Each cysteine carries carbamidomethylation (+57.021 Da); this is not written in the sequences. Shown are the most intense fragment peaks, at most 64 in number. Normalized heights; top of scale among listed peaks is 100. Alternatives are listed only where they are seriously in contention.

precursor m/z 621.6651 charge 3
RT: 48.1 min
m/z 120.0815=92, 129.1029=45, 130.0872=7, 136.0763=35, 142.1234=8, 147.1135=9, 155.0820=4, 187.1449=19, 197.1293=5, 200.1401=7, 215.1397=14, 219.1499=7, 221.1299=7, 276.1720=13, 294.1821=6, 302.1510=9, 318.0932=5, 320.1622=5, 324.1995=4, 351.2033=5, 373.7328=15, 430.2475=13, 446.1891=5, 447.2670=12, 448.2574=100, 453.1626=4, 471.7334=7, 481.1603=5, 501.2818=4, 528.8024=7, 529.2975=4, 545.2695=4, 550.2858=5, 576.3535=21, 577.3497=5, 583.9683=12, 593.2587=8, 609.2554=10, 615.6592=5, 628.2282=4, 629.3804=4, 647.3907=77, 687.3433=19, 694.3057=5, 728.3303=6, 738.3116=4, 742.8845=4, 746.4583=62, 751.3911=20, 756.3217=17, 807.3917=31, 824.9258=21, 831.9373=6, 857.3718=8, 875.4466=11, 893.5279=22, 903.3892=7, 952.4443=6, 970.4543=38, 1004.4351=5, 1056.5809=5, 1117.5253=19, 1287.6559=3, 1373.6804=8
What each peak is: {"147.1135": "y1+ +K", "294.1821": "y2+ +F", "351.2033": "y3+ +G", "448.2574": "y4+ +P", "576.3535": "y5+ +K", "647.3907": "y6+ +A", "324.1995": "y6++", "746.4583": "y7+ +V", "373.7328": "y7++", "893.5279": "y8+ +F", "447.2670": "y8++", "528.8024": "y9++ +Y", "1373.6804": "y12+ +SDD", "687.3433": "y12++", "751.3911": "y13++ +K", "824.9258": "y14++ +F", "550.2858": "y14+++", "875.4466": "y15++ +T", "583.9683": "y15+++", "215.1397": "b2+ +IT", "807.3917": "b7+", "970.4543": "b8+ +Y", "1117.5253": "b9+ +F", "129.1029": "y1-H2O+", "130.0872": "y1-NH3+", "276.1720": "y2-H2O+", "430.2475": "y4-H2O+", "742.8845": "y13-NH3++", "197.1293": "b2-H2O+", "952.4443": "b8-H2O+", "187.1449": "a2+", "615.6592": "parent-H2O+++", "155.0820": "PG internal", "200.1401": "AK internal", "302.1510": "PGF internal", "318.0932": "SDD internal", "446.1891": "KSDD internal", "481.1603": "SDDY internal", "120.0815": "imm. F", "136.0763": "imm. Y"}
ID: ITFKSDDYFVAKPGFK 99%
PTMs: none
Formula: C90H131N19O24
Theoretical neutral mass: 1861.9614 Da
Intensity explained: 85%
Backbone bonds with an ion: 13 of 15
Protein match: Platelet-derived growth factor D (PDGFD, Q9GZP0)
Position in protein: 149-164
Residues the ladder does not order: S5-D7

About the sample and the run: The sample material stems from Homo sapiens. For digestion, trypsin was used. The spectra were recorded with HCD fragmentation.